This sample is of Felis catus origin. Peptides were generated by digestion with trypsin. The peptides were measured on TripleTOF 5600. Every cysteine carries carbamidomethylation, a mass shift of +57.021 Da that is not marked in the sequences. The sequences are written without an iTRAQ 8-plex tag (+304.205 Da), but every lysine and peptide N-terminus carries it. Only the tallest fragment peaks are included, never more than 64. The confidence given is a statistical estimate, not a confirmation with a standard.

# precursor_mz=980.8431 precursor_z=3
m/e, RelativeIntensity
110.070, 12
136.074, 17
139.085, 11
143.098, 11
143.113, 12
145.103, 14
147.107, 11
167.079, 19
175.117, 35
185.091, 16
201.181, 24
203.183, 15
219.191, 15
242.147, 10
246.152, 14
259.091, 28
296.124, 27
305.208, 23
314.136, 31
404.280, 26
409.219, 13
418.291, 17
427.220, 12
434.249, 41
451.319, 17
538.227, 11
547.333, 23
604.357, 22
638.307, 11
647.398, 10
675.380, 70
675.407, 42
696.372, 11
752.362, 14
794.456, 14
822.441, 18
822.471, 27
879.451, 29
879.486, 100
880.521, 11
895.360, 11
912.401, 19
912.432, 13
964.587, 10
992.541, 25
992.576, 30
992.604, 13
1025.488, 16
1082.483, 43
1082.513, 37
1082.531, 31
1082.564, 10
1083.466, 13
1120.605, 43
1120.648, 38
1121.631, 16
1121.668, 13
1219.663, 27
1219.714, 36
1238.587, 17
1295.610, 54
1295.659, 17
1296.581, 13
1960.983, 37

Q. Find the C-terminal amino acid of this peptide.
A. It is arginine (R).

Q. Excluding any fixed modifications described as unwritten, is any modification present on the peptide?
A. No.

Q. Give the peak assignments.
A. y1 at 175.117; y2 at 246.152; y3 at 409.219; y6 at 752.362; y7 at 912.401; y8 at 1025.488; y9 at 1082.513; y11 at 1238.587; y12 at 1295.610; b1 at 434.249; b2 at 547.333; b3 at 604.357; b4 at 675.407; b5 at 822.471; b6 at 879.486; b7 at 992.576; b8 at 1120.648; b9 at 1219.714; y7-NH3 at 895.360; a4 at 647.398; internal-PS-H2O at 167.079; internal-PS at 185.091; internal-PSE-H2O at 296.124; internal-PSE at 314.136; internal-PSEL at 427.220; imm Y at 136.074

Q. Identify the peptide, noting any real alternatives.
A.
1. ELGAFGLQVPSELGGVGLCNTQYAR (secure, 99%)

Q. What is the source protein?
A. Very long-chain specific acyl-CoA dehydrogenase, mitochondrial (ACADVL, A0ABI7XNW4), residues 138 to 162.